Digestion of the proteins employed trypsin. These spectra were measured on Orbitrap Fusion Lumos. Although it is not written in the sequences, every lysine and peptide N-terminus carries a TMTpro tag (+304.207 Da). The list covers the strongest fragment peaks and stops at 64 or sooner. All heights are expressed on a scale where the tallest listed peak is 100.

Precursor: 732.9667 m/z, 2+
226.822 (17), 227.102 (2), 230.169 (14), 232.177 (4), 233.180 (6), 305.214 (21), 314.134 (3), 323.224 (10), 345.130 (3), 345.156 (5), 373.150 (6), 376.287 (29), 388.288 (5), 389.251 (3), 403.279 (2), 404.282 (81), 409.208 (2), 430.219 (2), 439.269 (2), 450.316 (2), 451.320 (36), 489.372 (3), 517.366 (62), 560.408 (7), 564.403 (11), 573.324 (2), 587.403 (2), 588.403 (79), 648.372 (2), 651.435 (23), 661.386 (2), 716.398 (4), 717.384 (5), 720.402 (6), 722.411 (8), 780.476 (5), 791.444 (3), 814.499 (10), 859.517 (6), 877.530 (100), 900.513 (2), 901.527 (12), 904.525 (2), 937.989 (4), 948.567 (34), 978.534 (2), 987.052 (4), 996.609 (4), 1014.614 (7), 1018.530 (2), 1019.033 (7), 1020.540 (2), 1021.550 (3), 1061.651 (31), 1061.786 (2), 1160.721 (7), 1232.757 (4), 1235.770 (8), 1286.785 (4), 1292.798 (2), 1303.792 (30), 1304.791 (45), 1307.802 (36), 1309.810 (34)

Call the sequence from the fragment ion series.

The precursor's neutral mass is 1463.919 Da, given m/z 732.9667 and charge 2+.

y series read C-terminus first; origin at water plus a proton (19.018):
y1 451.320: +432.302 = K(+304.21)
y2 564.403: +113.083 = L/I
y3 651.435: +87.032 = S
y4 780.476: +129.041 = E
y5 877.530: +97.054 = P
y6 948.567: +71.037 = A
y7 1061.651: +113.084 = L/I
What remains between the final y ion and the whole peptide (MH+)? 403.28 = V with the terminal +304.21

b series, read from the N-terminus, beginning at a proton (1.007):
b1 404.282: +403.275 = V with the terminal +304.21
b2 517.366: +113.084 = L/I
b3 588.403: +71.037 = A
b5 814.499: +226.096 = a gap that could be E + P
b6 901.527: +87.028 = S
b7 1014.614: +113.087 = L/I
The last b ion falls 432.30 short of MH+ minus water, which corresponds to K(+304.21)

Spectrum assigned to VLAPESLK (calc. 1463.921 Da). Caveat: nothing in these steps tells L from I.

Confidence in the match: 99%
Fragment matches: 227.102 is int. PE, 305.214 is tag ion, 314.134 is int. PES, 376.287 is a_1, 404.282 is b_1, 439.269 is y_5^2, 451.320 is y_1, 489.372 is a_2, 517.366 is b_2, 560.408 is a_3, 564.403 is y_2, 588.403 is b_3, 651.435 is y_3, 780.476 is y_4, 814.499 is b_5, 859.517 is y_5-H2O, 877.530 is y_5, 901.527 is b_6, 948.567 is y_6, 996.609 is b_7-H2O, 1014.614 is b_7, 1061.651 is y_7